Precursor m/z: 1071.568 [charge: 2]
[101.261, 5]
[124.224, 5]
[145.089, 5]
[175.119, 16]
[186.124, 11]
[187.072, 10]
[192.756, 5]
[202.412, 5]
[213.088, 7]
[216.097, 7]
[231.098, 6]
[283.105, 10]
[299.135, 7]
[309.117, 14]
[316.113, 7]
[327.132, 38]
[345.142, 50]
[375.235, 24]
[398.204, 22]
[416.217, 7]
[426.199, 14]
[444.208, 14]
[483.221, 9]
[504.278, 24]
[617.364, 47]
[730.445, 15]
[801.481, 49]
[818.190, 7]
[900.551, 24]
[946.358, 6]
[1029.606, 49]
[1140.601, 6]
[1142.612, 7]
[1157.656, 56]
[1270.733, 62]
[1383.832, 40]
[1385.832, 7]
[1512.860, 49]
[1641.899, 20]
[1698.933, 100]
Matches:
1) ETNVGEELLQEVAILESLR - firm, 99%
Elemental formula: C92H156N24O34 | Backbone bonds with an ion: 16 of 18 | Protein's organism: Bacillus subtilis | Precursor neutral mass: 2141.121 Da
Matched peaks:
1698.93  y15
1270.73  y11
1157.66  y10
345.14  b3
1029.61  y9
801.48  y7
1512.86  y13
617.36  y5
1383.83  y12
327.13  b3-H2O
375.24  y3
504.28  y4
900.55  y8
1641.90  y14
175.12  y1
730.45  y6
426.20  b4-H2O
444.21  b4
187.07  int. GE
483.22  b5-H2O
213.09  b2-H2O
216.10  int. TN
416.22  a4
316.11  int. GEE
231.10  b2

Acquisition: The sample was prepared from Bacillus subtilis subsp. subtilis str. 168. The study maps protein–protein interactions in Bacillus subtilis by combining in-cell crosslinking MS, co-fractionation MS and AlphaFold-Multimer structure prediction. In this co-fractionation dataset, lysates of cells crosslinked in vivo with DSSO and of untreated cells (three replicates each) were separated by size exclusion chromatography and fractions analysed by label-free LC-MS/MS to compare co-elution profiles. The proteins underwent trypsin digestion. Data were collected on Q Exactive.